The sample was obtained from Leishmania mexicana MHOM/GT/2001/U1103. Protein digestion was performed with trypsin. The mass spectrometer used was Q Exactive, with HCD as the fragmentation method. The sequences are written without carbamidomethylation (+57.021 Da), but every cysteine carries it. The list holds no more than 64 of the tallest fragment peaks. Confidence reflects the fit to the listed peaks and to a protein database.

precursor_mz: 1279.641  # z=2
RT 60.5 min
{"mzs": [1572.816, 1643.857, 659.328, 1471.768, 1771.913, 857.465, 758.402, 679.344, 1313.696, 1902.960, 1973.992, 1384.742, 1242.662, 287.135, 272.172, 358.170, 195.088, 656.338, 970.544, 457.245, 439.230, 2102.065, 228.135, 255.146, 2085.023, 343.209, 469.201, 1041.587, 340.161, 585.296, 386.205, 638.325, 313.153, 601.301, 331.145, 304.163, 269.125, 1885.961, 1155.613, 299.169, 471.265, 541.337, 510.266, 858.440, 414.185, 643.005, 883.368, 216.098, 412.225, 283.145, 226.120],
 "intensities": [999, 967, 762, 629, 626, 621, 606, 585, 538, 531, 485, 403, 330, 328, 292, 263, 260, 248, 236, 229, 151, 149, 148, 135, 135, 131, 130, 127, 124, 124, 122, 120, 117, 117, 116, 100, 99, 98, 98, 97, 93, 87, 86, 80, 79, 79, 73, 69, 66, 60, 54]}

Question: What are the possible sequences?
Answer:
#1 ATGGAVQAMQATSAASNAIVVGMQAPR, high, 99%

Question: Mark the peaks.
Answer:
216.098 internal TGG
228.135 internal VQ
255.146 y2-NH3
269.125 b4-H2O
272.172 y2
287.135 b4
299.169 internal AVQ
331.145 internal QAM
340.161 b5-H2O
343.209 y3
358.170 b5
386.205 internal SNAI
439.230 b6-H2O
457.245 b6
471.265 y4
585.296 b7
638.325 b8-H2O
656.338 b8
659.328 y6
758.402 y7
857.465 y8
970.544 y9
1041.587 y10
1242.662 y12
1313.696 y13
1384.742 y14
1471.768 y15
1572.816 y16
1643.857 y17
1771.913 y18
1902.960 y19
1973.992 y20
2085.023 y21-NH3
2102.065 y21

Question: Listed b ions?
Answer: b4, b5, b6, b7 and b8.